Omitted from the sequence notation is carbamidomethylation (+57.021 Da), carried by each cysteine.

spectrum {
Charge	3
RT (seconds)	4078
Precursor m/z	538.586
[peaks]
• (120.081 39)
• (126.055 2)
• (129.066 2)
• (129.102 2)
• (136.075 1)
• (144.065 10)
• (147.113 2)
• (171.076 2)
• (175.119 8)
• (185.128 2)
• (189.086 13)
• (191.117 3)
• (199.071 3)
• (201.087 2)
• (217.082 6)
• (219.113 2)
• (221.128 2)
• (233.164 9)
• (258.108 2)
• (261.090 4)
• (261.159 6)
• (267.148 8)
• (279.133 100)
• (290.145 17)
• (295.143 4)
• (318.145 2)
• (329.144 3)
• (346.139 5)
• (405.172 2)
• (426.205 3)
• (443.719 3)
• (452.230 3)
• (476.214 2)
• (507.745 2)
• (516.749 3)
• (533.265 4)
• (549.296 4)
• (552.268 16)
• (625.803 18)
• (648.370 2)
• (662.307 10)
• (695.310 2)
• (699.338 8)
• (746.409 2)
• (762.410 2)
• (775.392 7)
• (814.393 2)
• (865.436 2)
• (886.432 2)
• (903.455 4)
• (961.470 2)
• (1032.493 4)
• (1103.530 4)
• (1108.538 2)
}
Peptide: DTFFAEQIEKDDR (firm)
Modified residues: none
Chemical formula: C70H104N18O26
Protein: DNA (cytosine-5)-methyltransferase 1 (DNMT1, P26358)
Position in protein: 629-641
Protein's organism: Homo sapiens
Neutral mass: 1612.736 Da
Order taken from the database: D1-T2
Fragment assignments:
m/z 120.08: imm F
m/z 175.12: y1
m/z 189.09: a2
m/z 191.12: internal-FA-CO
m/z 199.07: b2-H2O
m/z 201.09: internal-AE
m/z 217.08: b2
m/z 219.11: internal-FA
m/z 258.11: internal-EQ
m/z 267.15: internal-FF-CO
m/z 290.15: y2
m/z 295.14: internal-FF
m/z 329.14: internal-AEQ
m/z 346.14: b3-H2O
m/z 405.17: y3
m/z 443.72: y7-NH3^2+
m/z 452.23: y7^2+
m/z 476.21: internal-FAEQ
m/z 507.75: y8-H2O^2+
m/z 516.75: y8^2+
m/z 533.27: y4
m/z 552.27: y9^2+
m/z 625.80: y10^2+
m/z 662.31: y5
m/z 699.34: y11^2+
m/z 775.39: y6
m/z 886.43: y7-NH3
m/z 903.46: y7
m/z 1032.49: y8
m/z 1103.53: y9

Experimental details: Organism of origin: Homo sapiens. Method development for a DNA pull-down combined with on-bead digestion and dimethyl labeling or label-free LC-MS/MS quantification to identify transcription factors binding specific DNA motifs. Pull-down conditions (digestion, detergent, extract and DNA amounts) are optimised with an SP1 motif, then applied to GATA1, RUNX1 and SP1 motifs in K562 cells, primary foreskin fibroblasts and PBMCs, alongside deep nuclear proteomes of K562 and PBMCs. Fragmentation type: HCD.